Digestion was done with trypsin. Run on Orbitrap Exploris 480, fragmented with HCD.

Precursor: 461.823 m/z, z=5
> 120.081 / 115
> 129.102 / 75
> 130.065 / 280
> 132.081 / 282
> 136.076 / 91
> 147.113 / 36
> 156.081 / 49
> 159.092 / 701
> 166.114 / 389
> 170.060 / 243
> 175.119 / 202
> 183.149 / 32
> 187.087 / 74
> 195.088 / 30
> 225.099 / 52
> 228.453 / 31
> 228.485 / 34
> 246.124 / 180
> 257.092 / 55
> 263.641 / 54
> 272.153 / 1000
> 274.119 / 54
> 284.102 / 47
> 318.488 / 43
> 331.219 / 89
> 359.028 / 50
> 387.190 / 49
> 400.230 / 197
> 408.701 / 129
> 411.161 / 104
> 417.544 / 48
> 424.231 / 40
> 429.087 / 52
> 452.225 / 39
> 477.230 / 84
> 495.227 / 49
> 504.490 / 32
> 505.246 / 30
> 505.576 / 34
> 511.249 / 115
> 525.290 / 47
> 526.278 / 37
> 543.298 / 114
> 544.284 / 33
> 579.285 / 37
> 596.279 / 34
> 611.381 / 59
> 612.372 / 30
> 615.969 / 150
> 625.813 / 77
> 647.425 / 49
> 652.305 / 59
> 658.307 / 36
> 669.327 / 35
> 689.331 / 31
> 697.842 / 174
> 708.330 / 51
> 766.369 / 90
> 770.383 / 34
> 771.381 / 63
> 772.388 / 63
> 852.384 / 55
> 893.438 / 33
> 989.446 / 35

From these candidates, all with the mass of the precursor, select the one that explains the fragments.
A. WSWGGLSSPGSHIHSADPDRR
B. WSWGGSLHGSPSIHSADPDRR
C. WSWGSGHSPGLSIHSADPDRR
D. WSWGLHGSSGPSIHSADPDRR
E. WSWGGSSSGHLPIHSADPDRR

B
Matching the b and y ions to the spectrum gives 12 for A, 16 for B, 10 for C, 13 for D and 10 for E.

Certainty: 0.99
Matched peaks: 159.09 (Imm-W), 166.11 (y2^2+), 175.12 (y1), 195.09 (internal HG), 225.10 (internal HS), 246.12 (a2), 263.64 (y4-NH3^2+), 272.15 (y4^2+), 274.12 (b2), 318.49 (y8^3+), 331.22 (y2), 408.70 (y7^2+), 411.16 (internal HSAD), 417.54 (y11^3+), 477.23 (y8^2+), 511.25 (y14^3+), 525.29 (y4-H2O), 526.28 (y4-NH3), 543.30 (y4), 615.97 (y18^3+), 625.81 (y11^2+), 669.33 (y12^2+), 689.33 (y13-NH3^2+), 697.84 (y13^2+), 766.37 (y14^2+)